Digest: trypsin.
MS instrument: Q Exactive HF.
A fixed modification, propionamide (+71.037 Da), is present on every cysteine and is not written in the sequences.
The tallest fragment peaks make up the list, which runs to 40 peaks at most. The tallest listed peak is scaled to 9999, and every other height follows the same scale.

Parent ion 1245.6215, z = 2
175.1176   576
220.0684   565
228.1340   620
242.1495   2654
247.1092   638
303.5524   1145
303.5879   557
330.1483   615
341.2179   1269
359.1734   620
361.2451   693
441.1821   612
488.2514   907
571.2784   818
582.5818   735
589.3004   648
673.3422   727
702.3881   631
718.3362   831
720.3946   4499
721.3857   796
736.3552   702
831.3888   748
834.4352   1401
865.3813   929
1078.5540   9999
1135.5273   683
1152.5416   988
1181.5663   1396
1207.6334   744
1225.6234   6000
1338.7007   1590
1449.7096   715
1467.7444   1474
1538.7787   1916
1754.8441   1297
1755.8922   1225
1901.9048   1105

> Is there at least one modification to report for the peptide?
Yes, namely oxidation on M4.

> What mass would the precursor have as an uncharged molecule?
A neutral mass of 2489.228 Da follows from (m/z − 1.00728) × 2.

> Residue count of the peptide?
21 amino acid residues.

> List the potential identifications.
1. IQVM[+15.9949]TFSEAEIFPFNPFDLTK [confident]

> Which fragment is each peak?
228.1340 [int QV]; 242.1495 [b2+]; 247.1092 [int VM[+15.9949]]; 341.2179 [b3+]; 359.1734 [int PFN]; 361.2451 [y3+]; 488.2514 [b4+]; 589.3004 [b5+]; 702.3881 [y6-H2O+]; 720.3946 [y6+]; 736.3552 [b6+]; 834.4352 [y7+]; 1078.5540 [y9+]; 1152.5416 [b10+]; 1207.6334 [y10-H2O+]; 1225.6234 [y10+]; 1338.7007 [y11+]; 1467.7444 [y12+]; 1538.7787 [y13+]; 1754.8441 [y15+]; 1901.9048 [y16+]